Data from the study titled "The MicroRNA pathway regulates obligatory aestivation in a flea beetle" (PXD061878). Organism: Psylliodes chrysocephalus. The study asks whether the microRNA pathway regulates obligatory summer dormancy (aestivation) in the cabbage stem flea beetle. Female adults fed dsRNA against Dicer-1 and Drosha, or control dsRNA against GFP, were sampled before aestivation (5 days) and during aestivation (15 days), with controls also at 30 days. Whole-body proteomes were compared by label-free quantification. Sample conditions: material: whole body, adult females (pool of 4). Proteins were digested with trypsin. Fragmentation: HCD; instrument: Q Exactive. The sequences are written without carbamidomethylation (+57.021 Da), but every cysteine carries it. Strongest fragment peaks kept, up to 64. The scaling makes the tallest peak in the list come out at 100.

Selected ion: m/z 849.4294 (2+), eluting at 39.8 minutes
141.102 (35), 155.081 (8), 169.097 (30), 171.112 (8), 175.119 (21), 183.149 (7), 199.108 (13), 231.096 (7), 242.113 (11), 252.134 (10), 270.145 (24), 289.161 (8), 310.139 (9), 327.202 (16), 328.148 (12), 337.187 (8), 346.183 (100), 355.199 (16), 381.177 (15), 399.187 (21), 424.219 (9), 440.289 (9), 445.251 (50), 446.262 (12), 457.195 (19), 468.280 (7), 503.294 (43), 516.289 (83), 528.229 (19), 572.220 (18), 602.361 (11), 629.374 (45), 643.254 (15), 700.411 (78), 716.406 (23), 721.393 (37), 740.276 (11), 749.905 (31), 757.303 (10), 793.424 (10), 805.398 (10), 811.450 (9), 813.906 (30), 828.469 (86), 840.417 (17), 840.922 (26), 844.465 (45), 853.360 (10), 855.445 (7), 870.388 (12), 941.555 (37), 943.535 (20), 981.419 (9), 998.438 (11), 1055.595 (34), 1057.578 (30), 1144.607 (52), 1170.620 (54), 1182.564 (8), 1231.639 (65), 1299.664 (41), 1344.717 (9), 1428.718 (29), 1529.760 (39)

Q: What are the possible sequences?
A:
1. APTEEDNLQALAVGNR: 99%

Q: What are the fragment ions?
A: a2 = 141.10, b2 = 169.10, int(AV) = 171.11, y1 = 175.12, int(PT) = 199.11, int(TE) = 231.10, b3-H2O = 252.13, b3 = 270.15, y2 = 289.16, int(PTE-H2O) = 310.14, int(PTE) = 328.15, y3 = 346.18, b4-H2O = 381.18, b4 = 399.19, y4 = 445.25, int(PTEE) = 457.20, y5 = 516.29, b5 = 528.23, int(PTEED) = 572.22, y6 = 629.37, b6 = 643.25, y7 = 700.41, b7-NH3 = 740.28, b7 = 757.30, y15-NH3^2 = 805.40, y8-NH3 = 811.45, y15^2 = 813.91, y8 = 828.47, prec-H2O^2 = 840.42, prec-NH3^2 = 840.92, b8-NH3 = 853.36, b8 = 870.39, y9 = 941.56, b9-NH3 = 981.42, b9 = 998.44, y10 = 1055.60, y11 = 1170.62, b11 = 1182.56, y12 = 1299.66, y13 = 1428.72, y14 = 1529.76